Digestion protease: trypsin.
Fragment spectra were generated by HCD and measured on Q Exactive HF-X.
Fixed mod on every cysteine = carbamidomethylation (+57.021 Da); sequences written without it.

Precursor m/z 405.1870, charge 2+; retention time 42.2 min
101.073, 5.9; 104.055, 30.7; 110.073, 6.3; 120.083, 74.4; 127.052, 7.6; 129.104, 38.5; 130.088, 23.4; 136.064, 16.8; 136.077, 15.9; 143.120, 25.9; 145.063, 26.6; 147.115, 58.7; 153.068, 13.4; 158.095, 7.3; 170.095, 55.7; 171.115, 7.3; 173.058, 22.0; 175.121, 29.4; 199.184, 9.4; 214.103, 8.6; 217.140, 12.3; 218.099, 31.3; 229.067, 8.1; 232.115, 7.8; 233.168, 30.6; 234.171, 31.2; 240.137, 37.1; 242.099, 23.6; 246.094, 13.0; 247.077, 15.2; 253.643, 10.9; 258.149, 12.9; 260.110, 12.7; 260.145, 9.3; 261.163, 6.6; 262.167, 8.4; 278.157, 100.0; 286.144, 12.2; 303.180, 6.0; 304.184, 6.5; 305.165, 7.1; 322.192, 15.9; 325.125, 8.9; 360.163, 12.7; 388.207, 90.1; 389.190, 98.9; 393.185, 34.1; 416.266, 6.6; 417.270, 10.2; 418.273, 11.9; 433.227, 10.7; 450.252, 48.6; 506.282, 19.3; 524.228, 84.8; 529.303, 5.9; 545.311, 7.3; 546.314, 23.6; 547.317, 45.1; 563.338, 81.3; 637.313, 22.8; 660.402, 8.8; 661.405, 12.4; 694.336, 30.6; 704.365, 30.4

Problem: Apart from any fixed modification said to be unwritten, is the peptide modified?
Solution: Yes, the peptide is modified: deamidation on N1.

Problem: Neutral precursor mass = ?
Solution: Applying (m/z − 1.00728) × 2 yields 808.359 Da.

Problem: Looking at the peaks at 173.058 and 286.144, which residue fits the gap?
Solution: gap=113.086; residue=leucine or isoleucine (L/I); residue mass=113.084

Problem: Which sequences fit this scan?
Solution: N[Deamidated]GLMDMK
Match confidence: 99%

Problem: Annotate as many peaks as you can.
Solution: y2 (278.157), y4 (524.228), y1 (147.115), y1-H2O (129.104), y3 (393.185), imm(M) (104.055), y6 (694.336), a2 (145.063), y1-NH3 (130.088), y5 (637.313), b2 (173.058), a3 (258.149), int LMD (360.163), b3 (286.144), y2-H2O (260.145)

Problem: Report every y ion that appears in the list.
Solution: y1, y2, y3, y4, y5 and y6.

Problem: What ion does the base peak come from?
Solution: The peak at m/z 278.157 is y2: the last 2 residues (MK), charge 1+.

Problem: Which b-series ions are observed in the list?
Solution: b2 and b3.